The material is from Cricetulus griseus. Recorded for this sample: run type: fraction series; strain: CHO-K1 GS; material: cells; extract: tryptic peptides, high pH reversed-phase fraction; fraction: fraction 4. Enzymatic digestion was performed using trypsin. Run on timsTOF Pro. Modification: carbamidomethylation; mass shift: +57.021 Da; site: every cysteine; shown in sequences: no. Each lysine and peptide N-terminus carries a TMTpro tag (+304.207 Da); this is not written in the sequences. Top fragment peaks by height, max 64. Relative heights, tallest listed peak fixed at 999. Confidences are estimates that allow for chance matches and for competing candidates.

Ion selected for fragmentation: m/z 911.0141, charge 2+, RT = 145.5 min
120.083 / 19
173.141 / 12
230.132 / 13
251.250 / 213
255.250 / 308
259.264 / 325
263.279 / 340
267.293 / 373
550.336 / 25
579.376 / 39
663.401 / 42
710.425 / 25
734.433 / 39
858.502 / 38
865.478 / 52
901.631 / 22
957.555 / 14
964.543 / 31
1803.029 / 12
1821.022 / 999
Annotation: 579.376 y3 | 710.425 y4 | 663.401 b4 | 734.433 b5 | 865.478 b6 | 964.543 b7 | 1821.022 precursor | 120.083 imm F
Sequences that fit: {"SSALAMVFMGAK": "probable"}
PTMs: only the fixed ones; Elemental formula: C69[13C]14H139N15[15N]4O21S2; Theoretical neutral mass: 1820.0185 Da; Matched intensity: 42%; Bond coverage: 6 of 11; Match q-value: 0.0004; Residues whose order the peaks leave open: S1-L4, G10-K12